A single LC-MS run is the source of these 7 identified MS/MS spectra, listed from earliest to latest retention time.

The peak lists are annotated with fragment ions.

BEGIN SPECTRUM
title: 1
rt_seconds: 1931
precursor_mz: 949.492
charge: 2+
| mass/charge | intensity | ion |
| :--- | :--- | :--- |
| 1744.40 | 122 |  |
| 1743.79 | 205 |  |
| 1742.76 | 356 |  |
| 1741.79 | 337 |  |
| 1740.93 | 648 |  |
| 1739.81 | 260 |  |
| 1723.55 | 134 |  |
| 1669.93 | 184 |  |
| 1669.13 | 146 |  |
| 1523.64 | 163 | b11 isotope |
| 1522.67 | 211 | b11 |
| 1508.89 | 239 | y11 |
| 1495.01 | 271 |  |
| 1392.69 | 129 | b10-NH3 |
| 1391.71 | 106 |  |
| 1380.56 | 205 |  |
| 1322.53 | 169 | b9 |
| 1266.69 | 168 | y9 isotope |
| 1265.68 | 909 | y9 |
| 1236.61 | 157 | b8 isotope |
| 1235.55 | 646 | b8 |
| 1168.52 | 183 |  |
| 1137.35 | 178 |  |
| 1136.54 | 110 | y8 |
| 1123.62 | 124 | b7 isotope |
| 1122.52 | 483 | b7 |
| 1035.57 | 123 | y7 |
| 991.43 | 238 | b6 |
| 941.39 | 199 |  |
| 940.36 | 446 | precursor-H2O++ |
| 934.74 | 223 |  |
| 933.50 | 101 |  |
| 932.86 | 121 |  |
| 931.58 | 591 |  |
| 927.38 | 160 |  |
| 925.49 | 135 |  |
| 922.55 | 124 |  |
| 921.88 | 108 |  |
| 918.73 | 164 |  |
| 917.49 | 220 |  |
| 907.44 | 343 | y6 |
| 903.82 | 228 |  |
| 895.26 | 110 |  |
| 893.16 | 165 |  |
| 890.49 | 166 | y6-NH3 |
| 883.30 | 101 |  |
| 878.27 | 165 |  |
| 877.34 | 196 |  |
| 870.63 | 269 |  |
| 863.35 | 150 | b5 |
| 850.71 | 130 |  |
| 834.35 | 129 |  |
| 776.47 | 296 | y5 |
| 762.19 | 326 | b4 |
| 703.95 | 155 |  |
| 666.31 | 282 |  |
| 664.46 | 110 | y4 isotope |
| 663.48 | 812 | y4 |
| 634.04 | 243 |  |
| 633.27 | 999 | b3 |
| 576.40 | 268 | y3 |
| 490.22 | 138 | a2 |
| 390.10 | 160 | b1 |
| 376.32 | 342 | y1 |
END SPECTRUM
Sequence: (+229.16)-C(+57.02)QDETQMISSLK(+229.16) (99%)
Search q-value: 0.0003
Stretches of unproven order: Q2-D3, S10-L11

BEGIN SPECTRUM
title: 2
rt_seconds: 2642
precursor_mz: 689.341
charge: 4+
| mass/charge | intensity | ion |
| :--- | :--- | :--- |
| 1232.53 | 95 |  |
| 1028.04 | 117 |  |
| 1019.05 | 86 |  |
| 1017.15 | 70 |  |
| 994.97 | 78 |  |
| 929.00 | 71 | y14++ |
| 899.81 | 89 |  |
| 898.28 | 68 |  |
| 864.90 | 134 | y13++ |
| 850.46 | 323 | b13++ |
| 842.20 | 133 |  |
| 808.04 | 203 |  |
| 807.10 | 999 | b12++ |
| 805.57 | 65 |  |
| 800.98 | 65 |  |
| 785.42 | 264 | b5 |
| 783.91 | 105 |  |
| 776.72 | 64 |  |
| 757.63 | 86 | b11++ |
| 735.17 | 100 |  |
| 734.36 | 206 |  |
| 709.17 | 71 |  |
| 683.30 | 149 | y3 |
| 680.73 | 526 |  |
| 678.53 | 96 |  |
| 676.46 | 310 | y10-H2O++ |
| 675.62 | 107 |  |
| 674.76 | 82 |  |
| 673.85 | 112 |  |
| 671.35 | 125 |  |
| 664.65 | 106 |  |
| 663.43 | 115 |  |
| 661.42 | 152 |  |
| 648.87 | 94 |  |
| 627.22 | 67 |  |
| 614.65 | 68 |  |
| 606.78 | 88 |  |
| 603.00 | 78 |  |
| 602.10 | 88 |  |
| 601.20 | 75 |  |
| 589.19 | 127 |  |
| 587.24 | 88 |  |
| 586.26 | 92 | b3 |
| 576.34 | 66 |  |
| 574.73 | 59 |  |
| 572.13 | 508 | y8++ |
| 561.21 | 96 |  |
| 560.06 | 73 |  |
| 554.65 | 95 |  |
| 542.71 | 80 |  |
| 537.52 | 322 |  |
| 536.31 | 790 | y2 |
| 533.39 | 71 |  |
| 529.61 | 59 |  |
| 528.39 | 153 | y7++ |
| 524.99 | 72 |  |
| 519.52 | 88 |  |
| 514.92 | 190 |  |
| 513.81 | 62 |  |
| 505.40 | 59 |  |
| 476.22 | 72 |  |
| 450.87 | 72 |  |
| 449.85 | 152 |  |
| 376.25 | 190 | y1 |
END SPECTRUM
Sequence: (+229.16)-C(+57.02)PVAQLEQDDQVSPSSTFC(+57.02)K(+229.16) (90%)
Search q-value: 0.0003
Stretches of unproven order: C1-V3, A4-Q5, Q8-Q11, P14-T17

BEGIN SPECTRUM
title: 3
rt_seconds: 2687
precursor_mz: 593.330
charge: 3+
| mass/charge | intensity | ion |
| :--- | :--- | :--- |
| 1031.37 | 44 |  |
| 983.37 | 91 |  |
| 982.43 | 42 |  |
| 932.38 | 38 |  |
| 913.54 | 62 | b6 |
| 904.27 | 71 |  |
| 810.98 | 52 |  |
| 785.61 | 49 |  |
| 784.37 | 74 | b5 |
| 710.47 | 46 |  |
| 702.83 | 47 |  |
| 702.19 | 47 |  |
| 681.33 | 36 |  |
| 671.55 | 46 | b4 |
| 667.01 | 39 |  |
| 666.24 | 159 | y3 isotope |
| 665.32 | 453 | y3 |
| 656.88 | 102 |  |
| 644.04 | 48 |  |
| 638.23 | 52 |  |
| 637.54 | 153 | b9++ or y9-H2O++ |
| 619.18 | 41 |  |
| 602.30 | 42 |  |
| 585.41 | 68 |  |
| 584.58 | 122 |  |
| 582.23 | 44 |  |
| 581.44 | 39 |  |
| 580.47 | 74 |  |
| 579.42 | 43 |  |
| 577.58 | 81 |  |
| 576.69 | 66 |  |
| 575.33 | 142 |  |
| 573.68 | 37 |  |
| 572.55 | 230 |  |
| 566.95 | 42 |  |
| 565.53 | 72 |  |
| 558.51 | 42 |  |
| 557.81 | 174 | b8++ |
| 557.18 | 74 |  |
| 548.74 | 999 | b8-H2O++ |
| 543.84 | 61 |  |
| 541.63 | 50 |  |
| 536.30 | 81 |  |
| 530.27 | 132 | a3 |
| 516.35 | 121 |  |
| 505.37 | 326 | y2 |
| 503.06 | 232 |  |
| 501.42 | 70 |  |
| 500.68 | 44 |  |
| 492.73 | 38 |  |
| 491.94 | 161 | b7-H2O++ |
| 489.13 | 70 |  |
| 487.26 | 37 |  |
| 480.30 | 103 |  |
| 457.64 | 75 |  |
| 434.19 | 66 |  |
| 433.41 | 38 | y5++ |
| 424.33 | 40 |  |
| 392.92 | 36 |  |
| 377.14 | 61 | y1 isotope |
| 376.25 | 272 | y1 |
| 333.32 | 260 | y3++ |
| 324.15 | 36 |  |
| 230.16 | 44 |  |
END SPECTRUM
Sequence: (+229.16)-QEALIESLC(+57.02)EK(+229.16) (99%)
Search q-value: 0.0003
Stretches of unproven order: Q1-L4, S7-L8

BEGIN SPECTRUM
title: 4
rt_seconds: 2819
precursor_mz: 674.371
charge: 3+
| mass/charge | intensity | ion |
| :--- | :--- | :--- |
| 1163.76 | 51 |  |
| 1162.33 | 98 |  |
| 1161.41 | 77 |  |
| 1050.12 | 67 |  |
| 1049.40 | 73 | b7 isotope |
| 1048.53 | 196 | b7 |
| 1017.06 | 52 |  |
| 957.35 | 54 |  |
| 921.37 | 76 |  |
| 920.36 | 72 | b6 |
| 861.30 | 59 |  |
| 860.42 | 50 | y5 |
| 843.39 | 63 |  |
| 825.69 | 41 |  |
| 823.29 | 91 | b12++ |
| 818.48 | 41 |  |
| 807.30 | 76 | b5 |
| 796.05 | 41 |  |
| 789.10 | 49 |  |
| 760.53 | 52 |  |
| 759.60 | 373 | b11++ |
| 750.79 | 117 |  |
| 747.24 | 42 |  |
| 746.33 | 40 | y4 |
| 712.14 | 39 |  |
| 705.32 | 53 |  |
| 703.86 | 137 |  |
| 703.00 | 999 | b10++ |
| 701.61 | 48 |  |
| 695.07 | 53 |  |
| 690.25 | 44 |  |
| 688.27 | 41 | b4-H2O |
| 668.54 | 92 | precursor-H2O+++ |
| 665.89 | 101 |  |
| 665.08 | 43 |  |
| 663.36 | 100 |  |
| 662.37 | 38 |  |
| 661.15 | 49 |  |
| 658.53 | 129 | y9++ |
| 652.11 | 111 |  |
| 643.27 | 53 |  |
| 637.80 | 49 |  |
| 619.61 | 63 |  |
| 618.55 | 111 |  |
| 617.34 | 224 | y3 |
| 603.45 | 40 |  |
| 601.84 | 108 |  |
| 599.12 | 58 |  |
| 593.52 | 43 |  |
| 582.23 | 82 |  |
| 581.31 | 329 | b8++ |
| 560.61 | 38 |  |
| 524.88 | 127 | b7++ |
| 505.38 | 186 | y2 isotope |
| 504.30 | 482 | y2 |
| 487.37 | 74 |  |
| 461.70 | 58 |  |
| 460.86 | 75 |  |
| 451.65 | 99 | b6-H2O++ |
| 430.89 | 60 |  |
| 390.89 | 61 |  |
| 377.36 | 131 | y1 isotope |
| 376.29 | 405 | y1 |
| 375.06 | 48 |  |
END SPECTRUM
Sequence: (+229.16)-SEEMTLQINELQK(+229.16) (99%)
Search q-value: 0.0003
Stretches of unproven order: S1-M4

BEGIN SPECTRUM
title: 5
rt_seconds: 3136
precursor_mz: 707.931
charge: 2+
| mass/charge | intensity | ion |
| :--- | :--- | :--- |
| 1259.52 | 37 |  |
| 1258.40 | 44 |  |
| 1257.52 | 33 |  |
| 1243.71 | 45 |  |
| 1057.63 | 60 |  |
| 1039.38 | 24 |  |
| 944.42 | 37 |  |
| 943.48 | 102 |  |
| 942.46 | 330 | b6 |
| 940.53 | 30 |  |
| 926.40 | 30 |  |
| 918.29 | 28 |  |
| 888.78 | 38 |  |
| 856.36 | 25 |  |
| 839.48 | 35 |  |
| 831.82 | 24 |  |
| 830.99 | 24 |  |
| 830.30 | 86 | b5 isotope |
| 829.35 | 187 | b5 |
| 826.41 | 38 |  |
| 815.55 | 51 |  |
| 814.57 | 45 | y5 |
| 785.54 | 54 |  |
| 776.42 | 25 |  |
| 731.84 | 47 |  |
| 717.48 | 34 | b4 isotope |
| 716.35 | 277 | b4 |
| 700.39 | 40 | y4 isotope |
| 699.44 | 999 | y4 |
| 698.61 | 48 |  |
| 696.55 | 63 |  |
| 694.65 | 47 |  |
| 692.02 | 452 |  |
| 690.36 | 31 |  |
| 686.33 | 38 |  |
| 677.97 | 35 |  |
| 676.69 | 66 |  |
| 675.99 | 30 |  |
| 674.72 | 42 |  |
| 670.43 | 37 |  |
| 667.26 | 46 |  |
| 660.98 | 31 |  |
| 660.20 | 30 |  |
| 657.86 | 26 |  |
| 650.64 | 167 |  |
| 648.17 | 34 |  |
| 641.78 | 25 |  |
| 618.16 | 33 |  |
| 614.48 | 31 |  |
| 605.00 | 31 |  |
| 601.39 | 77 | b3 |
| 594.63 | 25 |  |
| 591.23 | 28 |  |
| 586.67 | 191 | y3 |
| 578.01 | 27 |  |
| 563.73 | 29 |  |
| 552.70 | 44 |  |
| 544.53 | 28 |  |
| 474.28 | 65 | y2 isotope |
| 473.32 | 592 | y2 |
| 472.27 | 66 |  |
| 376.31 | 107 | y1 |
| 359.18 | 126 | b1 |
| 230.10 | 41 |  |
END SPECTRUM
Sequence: (+229.16)-ELEDLIPK(+229.16) (99%)
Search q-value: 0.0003
Stretches of unproven order: L2-E3

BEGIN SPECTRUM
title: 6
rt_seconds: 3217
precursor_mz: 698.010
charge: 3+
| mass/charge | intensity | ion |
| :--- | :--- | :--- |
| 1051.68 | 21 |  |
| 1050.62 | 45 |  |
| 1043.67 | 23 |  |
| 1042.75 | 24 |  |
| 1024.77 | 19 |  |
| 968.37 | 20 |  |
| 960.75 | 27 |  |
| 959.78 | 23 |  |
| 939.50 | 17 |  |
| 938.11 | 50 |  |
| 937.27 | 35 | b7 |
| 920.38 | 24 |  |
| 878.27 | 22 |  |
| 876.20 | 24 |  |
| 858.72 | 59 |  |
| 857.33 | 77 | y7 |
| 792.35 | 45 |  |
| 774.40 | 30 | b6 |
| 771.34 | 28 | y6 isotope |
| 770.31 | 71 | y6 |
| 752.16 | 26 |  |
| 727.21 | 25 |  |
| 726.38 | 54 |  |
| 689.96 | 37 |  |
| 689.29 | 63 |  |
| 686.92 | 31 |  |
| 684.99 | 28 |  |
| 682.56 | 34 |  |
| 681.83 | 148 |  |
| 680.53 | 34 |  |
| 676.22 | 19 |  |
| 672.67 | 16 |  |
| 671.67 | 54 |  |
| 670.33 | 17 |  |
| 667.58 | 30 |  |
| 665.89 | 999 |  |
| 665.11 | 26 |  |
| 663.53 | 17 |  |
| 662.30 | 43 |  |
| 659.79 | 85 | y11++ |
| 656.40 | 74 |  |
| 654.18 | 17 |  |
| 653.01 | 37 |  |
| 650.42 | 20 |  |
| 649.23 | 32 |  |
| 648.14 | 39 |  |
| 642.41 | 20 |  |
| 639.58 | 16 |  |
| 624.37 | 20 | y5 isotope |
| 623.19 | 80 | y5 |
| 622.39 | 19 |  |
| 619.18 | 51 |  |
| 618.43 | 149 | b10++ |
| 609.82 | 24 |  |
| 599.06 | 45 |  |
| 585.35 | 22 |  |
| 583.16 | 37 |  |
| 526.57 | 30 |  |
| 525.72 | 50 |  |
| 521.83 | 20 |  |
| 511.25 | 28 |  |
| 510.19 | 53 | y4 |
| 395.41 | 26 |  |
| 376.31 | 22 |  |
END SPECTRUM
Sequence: (+229.16)-GVEGSDYINASFLDGYR (85%); alternatively (+229.16)-GVEGSDYINASFIDGYR (5%)
The I/L forms fit the peaks equally well.
Stretches of unproven order: G1-D6, I8-A10, D14-R17

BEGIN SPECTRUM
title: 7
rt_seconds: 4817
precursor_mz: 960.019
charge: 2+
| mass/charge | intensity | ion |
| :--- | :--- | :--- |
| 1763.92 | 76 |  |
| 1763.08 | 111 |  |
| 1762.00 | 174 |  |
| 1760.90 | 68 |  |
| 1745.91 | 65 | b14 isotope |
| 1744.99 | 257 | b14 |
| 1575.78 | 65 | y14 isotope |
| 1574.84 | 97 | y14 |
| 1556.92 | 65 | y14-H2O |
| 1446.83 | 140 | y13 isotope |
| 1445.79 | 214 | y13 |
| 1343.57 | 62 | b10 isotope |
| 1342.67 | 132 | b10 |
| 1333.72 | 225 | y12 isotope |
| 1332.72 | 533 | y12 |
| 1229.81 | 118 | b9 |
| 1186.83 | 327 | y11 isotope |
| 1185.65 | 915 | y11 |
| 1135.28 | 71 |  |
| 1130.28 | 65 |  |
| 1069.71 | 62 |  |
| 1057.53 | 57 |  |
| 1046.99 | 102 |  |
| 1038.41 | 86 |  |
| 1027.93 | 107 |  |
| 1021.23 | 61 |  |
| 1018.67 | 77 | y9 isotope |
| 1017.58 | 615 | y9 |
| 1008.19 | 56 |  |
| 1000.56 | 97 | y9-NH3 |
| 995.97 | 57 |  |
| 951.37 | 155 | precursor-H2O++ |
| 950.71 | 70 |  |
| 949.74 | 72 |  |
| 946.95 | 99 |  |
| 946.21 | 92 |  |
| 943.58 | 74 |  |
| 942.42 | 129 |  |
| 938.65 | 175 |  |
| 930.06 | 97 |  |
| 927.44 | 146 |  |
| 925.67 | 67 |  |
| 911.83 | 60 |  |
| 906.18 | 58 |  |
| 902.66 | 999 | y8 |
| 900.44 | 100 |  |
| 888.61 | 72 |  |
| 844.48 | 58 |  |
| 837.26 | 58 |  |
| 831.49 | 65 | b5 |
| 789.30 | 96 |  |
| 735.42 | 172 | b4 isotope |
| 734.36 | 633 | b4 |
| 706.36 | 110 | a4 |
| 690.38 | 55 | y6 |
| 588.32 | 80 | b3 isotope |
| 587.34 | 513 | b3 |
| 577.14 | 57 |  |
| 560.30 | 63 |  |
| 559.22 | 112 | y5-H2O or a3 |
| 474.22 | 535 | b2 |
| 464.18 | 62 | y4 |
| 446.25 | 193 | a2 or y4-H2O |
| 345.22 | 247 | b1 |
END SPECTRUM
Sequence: (+229.16)-DEIFPADLVLLSSDR (99%)
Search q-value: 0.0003
Stretches of unproven order: L8-V9, S12-D14

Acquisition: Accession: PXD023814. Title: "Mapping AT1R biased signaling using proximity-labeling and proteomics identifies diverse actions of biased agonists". The biological material was derived from Homo sapiens. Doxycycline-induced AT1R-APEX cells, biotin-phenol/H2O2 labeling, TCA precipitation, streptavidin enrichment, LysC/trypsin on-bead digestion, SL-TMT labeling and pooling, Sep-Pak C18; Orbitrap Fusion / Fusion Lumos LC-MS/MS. Recorded for this sample: material: cells (streptavidin-enriched proximity-labeled proteins); genotype: doxycycline-inducible AT1R-APEX overexpression; extract: biotin-streptavidin enrichment; method: TMT multiplexed labeling, Orbitrap. The sample was digested using trypsin. Peptides were fragmented with CID. Expect fragment mass errors of up to 0.5 m/z.